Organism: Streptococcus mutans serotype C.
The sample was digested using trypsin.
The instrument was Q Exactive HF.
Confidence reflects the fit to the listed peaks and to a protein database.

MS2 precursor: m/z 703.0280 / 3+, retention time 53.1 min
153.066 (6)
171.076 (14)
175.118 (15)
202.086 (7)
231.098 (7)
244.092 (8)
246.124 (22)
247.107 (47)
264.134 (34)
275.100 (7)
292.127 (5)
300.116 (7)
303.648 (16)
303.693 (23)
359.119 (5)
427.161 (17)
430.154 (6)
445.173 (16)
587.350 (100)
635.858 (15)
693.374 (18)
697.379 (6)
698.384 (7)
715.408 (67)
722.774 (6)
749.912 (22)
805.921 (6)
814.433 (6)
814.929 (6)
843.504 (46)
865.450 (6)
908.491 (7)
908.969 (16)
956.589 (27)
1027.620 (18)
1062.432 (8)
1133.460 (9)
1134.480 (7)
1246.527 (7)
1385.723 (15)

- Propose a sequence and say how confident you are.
  QYSTELDNEALKQPTTLR [high]

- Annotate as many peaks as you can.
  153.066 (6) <n/a>
171.076 (14) <n/a>
175.118 (15) <y1>
202.086 (7) <n/a>
231.098 (7) <int. TE>
244.092 (8) <int. NE>
246.124 (22) <n/a>
247.107 (47) <n/a>
264.134 (34) <a2>
275.100 (7) <b2-NH3>
292.127 (5) <b2>
300.116 (7) <n/a>
303.648 (16) <n/a>
303.693 (23) <n/a>
359.119 (5) <int. DNE>
427.161 (17) <n/a>
430.154 (6) <int. DNEA>
445.173 (16) <n/a>
587.350 (100) <y5>
635.858 (15) <y11^2>
693.374 (18) <y12^2>
697.379 (6) <n/a>
698.384 (7) <y6-NH3>
715.408 (67) <y6>
722.774 (6) <n/a>
749.912 (22) <y13^2>
805.921 (6) <y14-NH3^2>
814.433 (6) <y14^2>
814.929 (6) <y14^2 isotope>
843.504 (46) <y7>
865.450 (6) <n/a>
908.491 (7) <n/a>
908.969 (16) <n/a>
956.589 (27) <y8>
1027.620 (18) <y9>
1062.432 (8) <b9-H2O>
1133.460 (9) <b10-H2O>
1134.480 (7) <n/a>
1246.527 (7) <n/a>
1385.723 (15) <y12>

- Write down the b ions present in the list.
  b2.